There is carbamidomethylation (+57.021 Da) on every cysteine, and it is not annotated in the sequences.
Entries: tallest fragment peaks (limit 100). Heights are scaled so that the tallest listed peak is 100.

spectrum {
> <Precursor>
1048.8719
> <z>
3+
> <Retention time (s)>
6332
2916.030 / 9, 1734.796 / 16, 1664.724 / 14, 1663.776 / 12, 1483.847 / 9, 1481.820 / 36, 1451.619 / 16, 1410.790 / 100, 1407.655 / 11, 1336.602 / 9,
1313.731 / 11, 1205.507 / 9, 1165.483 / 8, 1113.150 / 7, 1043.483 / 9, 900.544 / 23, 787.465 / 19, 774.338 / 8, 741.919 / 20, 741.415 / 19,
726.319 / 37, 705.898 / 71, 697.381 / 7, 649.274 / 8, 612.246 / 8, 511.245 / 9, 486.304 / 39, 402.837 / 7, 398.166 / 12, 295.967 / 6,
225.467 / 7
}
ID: ESSEFSNANKEIDLVAPGENILSTLPNKK (confidence 0.90)
Error: -1.5 ppm
Explained intensity: 81%
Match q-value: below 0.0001
Species: Bacillus atrophaeus
Order taken from the database: E1-I12, L14-V15, G18-I21, S23-L25, P26-K29
Fragment matches: internal PGEN = 398.166; y4 = 486.304; y13-NH3 2+ = 697.381; y13 2+ = 705.898; b13 2+ = 726.319; y14 2+ = 741.415; y14 2+ isotope = 741.919; b14-NH3 2+ = 774.338; y7 = 787.465; y8 = 900.544; b11-H2O = 1205.507; y12 = 1313.731; b12 = 1336.602; y13 = 1410.790; b13 = 1451.619; y14 = 1481.820; b15 = 1663.776; b16 = 1734.796

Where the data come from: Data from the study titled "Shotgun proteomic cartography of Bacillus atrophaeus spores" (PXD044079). The sample analysed here came from Bacillus atrophaeus ATCC 9372. The sample: strain: ATCC 9372; material: spores; extract: SDS-PAGE single band, trypsin digest. The protease used was trypsin. MS used: Q Exactive HF.